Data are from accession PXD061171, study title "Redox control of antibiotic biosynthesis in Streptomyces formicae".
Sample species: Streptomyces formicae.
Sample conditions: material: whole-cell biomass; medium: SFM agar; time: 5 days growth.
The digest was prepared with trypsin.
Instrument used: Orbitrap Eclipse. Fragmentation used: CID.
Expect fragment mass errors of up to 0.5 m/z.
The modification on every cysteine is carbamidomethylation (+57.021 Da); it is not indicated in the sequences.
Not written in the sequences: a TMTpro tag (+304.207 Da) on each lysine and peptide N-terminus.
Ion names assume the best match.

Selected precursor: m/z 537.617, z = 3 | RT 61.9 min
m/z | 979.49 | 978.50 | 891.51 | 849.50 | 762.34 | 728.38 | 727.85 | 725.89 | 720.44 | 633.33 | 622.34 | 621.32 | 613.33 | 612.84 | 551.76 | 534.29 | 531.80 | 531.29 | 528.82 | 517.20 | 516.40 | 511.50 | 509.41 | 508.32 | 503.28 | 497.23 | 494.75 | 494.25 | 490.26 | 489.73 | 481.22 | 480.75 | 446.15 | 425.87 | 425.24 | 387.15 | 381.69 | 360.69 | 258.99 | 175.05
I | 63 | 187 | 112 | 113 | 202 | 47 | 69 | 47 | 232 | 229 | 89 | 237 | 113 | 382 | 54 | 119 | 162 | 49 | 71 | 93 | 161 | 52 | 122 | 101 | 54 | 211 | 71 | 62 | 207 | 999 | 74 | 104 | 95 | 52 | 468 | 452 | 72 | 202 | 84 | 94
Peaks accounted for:
489.73	b6^2
425.24	b5^2
387.15	y3
612.84	b8^2
621.32	b3
720.44	b4
633.33	y5
762.34	y6
360.69	b4^2
978.50	b6
531.80	precursor-H2O^3
534.29	y4
849.50	b5
891.51	y7
480.75	b6-H2O^2
446.15	y7^2
175.05	y1
622.34	b3 isotope
381.69	y6^2
979.49	b6 isotope
Interpretation: TTNVEEVFPDR - 0.99
Mods: only the fixed ones; Theoretical neutral mass: 1609.8272 Da; Share of listed intensity explained: 72%; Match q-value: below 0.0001; Taxon: Streptomyces formicae; Order not shown by the fragments: T1-N3, P9-D10